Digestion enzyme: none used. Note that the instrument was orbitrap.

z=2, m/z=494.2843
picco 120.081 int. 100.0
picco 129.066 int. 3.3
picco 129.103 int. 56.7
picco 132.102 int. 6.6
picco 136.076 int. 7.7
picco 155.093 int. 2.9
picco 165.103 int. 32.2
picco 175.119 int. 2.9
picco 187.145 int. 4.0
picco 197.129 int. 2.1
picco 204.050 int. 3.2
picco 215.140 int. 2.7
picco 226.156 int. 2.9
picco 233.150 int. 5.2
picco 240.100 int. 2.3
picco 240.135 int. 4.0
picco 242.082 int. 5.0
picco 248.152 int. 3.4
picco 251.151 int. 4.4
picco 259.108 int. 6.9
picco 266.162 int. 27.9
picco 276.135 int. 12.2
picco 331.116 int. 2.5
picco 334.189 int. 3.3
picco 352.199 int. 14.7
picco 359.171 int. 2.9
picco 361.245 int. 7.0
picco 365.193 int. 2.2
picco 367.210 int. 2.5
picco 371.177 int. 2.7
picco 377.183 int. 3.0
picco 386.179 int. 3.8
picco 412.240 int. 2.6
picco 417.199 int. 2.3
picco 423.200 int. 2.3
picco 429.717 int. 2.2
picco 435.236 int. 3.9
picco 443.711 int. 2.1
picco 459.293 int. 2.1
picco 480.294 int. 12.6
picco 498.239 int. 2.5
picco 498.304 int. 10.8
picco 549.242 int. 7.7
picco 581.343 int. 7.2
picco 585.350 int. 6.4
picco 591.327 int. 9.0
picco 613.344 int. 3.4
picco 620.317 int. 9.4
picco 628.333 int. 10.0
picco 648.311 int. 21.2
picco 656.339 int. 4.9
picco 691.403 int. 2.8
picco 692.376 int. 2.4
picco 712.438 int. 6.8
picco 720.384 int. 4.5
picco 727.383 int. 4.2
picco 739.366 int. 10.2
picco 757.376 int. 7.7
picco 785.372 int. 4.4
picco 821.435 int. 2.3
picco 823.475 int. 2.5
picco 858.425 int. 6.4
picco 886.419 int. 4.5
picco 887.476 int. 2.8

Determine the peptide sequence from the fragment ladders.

The precursor m/z of 494.2843 at charge 2+ translates to a neutral mass of 986.554 Da.

y series, read from the C-terminus, starting from water plus a proton (19.018):
y1 132.102: +113.084 = L/I
y2 233.150: +101.048 = T
y3 361.245: +128.095 = K
y4 498.304: +137.059 = H
y6 712.438: +214.134 = maybe L/I + T; order not shown
From the end of the y ladder to the whole peptide (MH+): 275.12 = maybe F + Q, or K + M(+15.99); order not shown

The b series goes from the N-terminus, and its starting value is a proton (1.007):
b2 276.135: +275.128 = maybe F + Q, or K + M(+15.99); order not shown
b3 377.183: +101.048 = T

Given the precursor mass, the b ion at 377.183 and the y ion at 498.304 break bonds that are 113.08 apart: L/I

Result: (275.128 Da)TLHKTL, incomplete where a mass is shown. Any L could be I.

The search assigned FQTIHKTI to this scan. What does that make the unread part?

Gap 275.128 -> FQ (275.127)
Total: 986.555 Da calculated, 986.554 Da from the precursor.

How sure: 99%
Peak annotations: 120.081 is imm F; 352.199 is int(TIH); 480.294 is y4-H2O; 276.135 is b2; 498.304 is y4; 361.245 is y3; 259.108 is b2-NH3; 712.438 is y6; 132.102 is y1; 233.150 is y2; 334.189 is int(TIH-H2O); 377.183 is b3; 359.171 is b3-H2O; 215.140 is y2-H2O; 412.240 is y7-NH3^2; 367.210 is int(HKT); 823.475 is y7-NH3